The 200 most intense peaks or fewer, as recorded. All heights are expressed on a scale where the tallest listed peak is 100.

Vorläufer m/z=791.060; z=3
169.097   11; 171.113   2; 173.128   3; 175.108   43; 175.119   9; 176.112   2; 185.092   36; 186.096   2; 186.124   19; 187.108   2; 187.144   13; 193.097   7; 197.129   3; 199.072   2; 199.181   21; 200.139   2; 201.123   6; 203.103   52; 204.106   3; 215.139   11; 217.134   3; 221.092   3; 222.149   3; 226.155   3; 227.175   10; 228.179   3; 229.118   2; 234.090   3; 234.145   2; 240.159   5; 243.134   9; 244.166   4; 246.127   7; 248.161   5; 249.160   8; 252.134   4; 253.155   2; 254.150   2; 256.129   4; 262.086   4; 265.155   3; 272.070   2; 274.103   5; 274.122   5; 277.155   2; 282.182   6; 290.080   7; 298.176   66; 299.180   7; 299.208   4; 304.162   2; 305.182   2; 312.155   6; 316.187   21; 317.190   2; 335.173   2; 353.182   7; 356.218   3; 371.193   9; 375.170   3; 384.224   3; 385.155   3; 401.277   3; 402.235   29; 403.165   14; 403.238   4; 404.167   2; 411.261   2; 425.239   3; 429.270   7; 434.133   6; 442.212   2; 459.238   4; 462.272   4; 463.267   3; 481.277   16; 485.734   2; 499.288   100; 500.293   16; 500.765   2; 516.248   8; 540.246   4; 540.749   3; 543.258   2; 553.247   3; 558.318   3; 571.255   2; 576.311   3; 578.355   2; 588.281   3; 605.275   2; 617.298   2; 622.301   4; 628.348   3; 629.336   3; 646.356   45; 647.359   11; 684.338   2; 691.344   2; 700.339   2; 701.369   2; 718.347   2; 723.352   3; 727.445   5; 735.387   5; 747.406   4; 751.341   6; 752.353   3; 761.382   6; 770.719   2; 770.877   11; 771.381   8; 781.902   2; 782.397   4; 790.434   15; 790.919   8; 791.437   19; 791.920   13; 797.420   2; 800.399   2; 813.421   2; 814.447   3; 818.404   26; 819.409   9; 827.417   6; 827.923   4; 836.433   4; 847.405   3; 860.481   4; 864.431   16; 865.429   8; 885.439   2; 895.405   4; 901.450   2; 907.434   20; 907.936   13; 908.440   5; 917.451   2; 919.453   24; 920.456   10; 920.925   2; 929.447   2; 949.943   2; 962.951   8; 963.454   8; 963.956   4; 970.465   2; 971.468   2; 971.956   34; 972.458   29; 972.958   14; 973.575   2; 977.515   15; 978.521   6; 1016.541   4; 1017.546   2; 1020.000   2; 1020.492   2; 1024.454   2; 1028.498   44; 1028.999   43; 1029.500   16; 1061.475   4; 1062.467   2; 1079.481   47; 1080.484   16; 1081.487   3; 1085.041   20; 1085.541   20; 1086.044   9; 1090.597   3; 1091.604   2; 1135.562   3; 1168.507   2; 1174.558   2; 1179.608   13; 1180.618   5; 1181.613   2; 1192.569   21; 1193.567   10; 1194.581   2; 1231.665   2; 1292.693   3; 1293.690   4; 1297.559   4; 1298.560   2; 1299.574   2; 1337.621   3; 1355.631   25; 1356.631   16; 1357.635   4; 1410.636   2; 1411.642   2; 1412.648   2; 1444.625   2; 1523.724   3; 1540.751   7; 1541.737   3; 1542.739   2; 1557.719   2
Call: TTIIEC[Carbamidomethyl]LK[Carbamidomethyl]YIC[Carbamidomethyl]TGDFPPGTK [90%]
Formula: C105H167N25O33S2; Theoretical neutral mass: 2370.1600 Da; Bond coverage: 18 of 19; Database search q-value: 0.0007; From protein: DNA repair protein RAD50 (RAD50, Q92878); Residues: 43-62; Neutral mass: 2370.158 Da; Residues the ladder does not order: T19-K20
Explained peaks: 248.161 is y2+ | 305.182 is y3+ | 402.235 is y4+ | 499.288 is y5+ | 646.356 is y6+ | 761.382 is y7+ | 818.404 is y8+ | 919.453 is y9+ | 1079.481 is y10+ | 540.246 is y10++ | 1192.569 is y11+ | 1355.631 is y12+ | 1540.751 is y13+ | 770.877 is y13++ | 827.417 is y14++ | 907.434 is y15++ | 971.956 is y16++ | 1028.498 is y17++ | 1085.041 is y18++ | 1135.562 is y19++ | 203.103 is b2+ | 316.187 is b3+ | 429.270 is b4+ | 558.318 is b5+ | 718.347 is b6+ | 1016.541 is b8+ | 1179.608 is b9+ | 1292.693 is b10+ | 384.224 is y4-H2O+ | 481.277 is y5-H2O+ | 628.348 is y6-H2O+ | 800.399 is y8-H2O+ | 901.450 is y9-H2O+ | 1061.475 is y10-H2O+ | 1174.558 is y11-H2O+ | 1337.621 is y12-H2O+ | 1523.724 is y13-NH3+ | 962.951 is y16-H2O++ | 185.092 is b2-H2O+ | 298.176 is b3-H2O+ | 411.261 is b4-H2O+ | 700.339 is b6-H2O+ | 813.421 is b7-H2O+ | 175.108 is a2+ | 401.277 is a4+ | 187.144 is internal TI-CO | 197.129 is internal TI-H2O | 199.181 is internal II-CO | 215.139 is internal TI | 227.175 is internal II | 234.090 is internal C[Carbamidomethyl]T-CO | 243.134 is internal IE | 246.127 is internal C[Carbamidomethyl]L-CO | 249.160 is internal YI-CO | 252.134 is internal PPG | 256.129 is internal PGT | 262.086 is internal C[Carbamidomethyl]T | 272.070 is internal EC[Carbamidomethyl]-H2O | 274.103 is internal TGD | 274.122 is internal C[Carbamidomethyl]L | 277.155 is internal YI | 290.080 is internal EC[Carbamidomethyl] | 299.208 is internal LK[Carbamidomethyl] | 353.182 is internal PPGT | 356.218 is internal IIE | 375.170 is internal IC[Carbamidomethyl]T | 385.155 is internal IEC[Carbamidomethyl]-H2O | 403.165 is internal IEC[Carbamidomethyl] | 434.133 is internal C[Carbamidomethyl]TGD | 459.238 is internal C[Carbamidomethyl]LK[Carbamidomethyl] | 462.272 is internal LK[Carbamidomethyl]Y | 516.248 is internal IIEC[Carbamidomethyl] | 588.281 is internal EC[Carbamidomethyl]LK[Carbamidomethyl] | 622.301 is internal C[Carbamidomethyl]LK[Carbamidomethyl]Y | 176.112 is a2+ isotope | 186.096 is b2-H2O+ isotope | 204.106 is b2+ isotope | 228.179 is internal II isotope | 299.180 is b3-H2O+ isotope | 317.190 is b3+ isotope | 403.238 is y4+ isotope | 404.167 is internal IEC[Carbamidomethyl] isotope | 500.293 is y5+ isotope | 540.749 is y10++ isotope | 647.359 is y6+ isotope | 771.381 is y13++ isotope | 819.409 is y8+ isotope | 827.923 is y14++ isotope | 907.936 is y15++ isotope | 908.440 is y15++ 2nd isotope | 920.456 is y9+ isotope | 963.454 is y16-H2O++ isotope | 963.956 is y16-H2O++ 2nd isotope | 972.458 is y16++ isotope | 972.958 is y16++ 2nd isotope | 1017.546 is b8+ isotope | 1028.999 is y17++ isotope | 1029.500 is y17++ 2nd isotope | 1080.484 is y10+ isotope | 1081.487 is y10+ 2nd isotope | 1085.541 is y18++ isotope | 1086.044 is y18++ 2nd isotope | 1180.618 is b9+ isotope | 1181.613 is b9+ 2nd isotope | 1193.567 is y11+ isotope | 1293.690 is b10+ isotope | 1356.631 is y12+ isotope | 1357.635 is y12+ 2nd isotope

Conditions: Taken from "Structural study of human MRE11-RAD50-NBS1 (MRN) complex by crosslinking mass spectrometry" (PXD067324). Sample species: Homo sapiens. Crosslinking mass spectrometry of purified recombinant human MRE11-RAD50-NBS1 (MRN) complex bound to DNA in the presence of ATM, to support cryo-EM structural models of DNA end sensing. One crosslinked gel sample was injected twice with two stepped collision energy settings. Sample conditions: material: purified recombinant MRN complex with ATM and DNA; strain: Expi293F (expression host); treatment: BS3 crosslinking with 80 bp dsDNA, ATP and ATM; extract: in-gel trypsin digest. Proteolysis: trypsin. The peptides were measured on Orbitrap Exploris 480. Where isotope peaks gave a fragment's charge, it was converted to its singly charged m/z.